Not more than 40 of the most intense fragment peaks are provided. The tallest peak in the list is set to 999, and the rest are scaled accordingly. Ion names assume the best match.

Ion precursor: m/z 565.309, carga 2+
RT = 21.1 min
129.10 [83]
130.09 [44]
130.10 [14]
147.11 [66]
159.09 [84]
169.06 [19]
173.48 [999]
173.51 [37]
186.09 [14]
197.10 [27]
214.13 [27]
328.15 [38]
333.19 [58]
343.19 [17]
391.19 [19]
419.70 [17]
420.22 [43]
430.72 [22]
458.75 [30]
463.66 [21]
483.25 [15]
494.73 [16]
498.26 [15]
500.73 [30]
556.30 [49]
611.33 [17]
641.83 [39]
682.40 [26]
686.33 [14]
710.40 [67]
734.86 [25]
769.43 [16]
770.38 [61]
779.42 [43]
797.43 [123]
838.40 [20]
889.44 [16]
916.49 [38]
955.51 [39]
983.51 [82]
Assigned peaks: y1+ +K (147.11) | y2+ +W (333.19) | y3+ +S (420.22) | y8+ (916.49) | y8++ (458.75) | b2+ +GR (214.13) | b6+ (611.33) | b7+ +V (710.40) | b8+ +S (797.43) | b9+ +W (983.51) | y1-H2O+ (129.10) | y1-NH3+ (130.09) | b2-NH3+ (197.10) | b8-H2O+ (779.42) | b9-H2O++ (483.25) | a7+ (682.40) | a8+ (769.43) | a9+ (955.51) | parent-H2O++ (556.30) | imm W (159.09)
Match: GRPQATVSWK
P(correct): 99%
Lower-ranked matches: none found
Monoisotopic mass: 1128.6040 Da | Matched intensity: 40% | Cleavages seen: 5 of 9 | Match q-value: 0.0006 | Observed mass: 1128.603 Da | Residues the ladder does not order: G1-R2, P3-T6

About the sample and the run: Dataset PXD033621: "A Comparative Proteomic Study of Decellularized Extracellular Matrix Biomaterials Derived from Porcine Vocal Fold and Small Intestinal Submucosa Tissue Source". The analysed material came from Sus scrofa. Sample conditions: material: vocal fold; treatment: decellularized. The peptides come from proteins digested with trypsin. Tandem mass spectra were obtained on Orbitrap Fusion.